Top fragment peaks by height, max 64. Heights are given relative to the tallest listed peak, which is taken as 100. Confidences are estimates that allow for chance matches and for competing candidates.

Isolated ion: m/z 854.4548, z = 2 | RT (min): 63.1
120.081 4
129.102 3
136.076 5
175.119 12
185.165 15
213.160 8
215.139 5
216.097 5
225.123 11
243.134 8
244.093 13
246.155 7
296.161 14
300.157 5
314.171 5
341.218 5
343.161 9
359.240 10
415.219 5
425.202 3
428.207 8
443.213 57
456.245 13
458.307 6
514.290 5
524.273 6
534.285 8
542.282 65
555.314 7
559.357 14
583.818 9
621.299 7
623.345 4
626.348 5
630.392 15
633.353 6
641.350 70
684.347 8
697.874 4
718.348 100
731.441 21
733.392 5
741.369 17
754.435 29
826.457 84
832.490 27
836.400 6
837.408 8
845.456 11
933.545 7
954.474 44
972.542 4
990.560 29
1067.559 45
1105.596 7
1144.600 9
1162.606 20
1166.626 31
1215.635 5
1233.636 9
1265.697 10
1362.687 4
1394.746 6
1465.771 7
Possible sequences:
#1 [Acetyl]-VTAEVVLVHPGGGSTSR (0.80)
What each peak is: {"175.12": "y1", "185.17": "internal VL-CO", "213.16": "internal VL", "215.14": "a2", "225.12": "b2-H2O", "243.13": "b2", "296.16": "b3-H2O", "300.16": "internal AEV", "314.17": "b3", "415.22": "a4", "425.20": "b4-H2O", "428.21": "y9²⁺", "443.21": "b4", "514.29": "a5", "524.27": "b5-H2O", "534.29": "y11²⁺", "542.28": "b5", "583.82": "y12²⁺", "621.30": "y7", "623.35": "b6-H2O", "633.35": "y13²⁺", "641.35": "b6", "697.87": "y14²⁺", "718.35": "y8", "733.39": "y15²⁺", "754.44": "b7", "845.46": "parent-H2O²⁺", "954.47": "y10", "972.54": "b9-H2O", "990.56": "b9", "1067.56": "y11", "1166.63": "y12", "1265.70": "y13", "1394.75": "y14", "1465.77": "y15"}

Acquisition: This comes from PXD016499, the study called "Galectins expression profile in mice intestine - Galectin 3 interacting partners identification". Sample from Mus musculus. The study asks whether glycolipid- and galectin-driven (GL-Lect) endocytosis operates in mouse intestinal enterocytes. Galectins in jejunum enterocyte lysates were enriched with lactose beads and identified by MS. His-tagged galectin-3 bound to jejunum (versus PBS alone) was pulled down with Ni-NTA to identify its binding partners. Recorded for this sample: strain: C57BL/6; material: jejunum enterocytes. Cleaved with trypsin. Fragmented by HCD.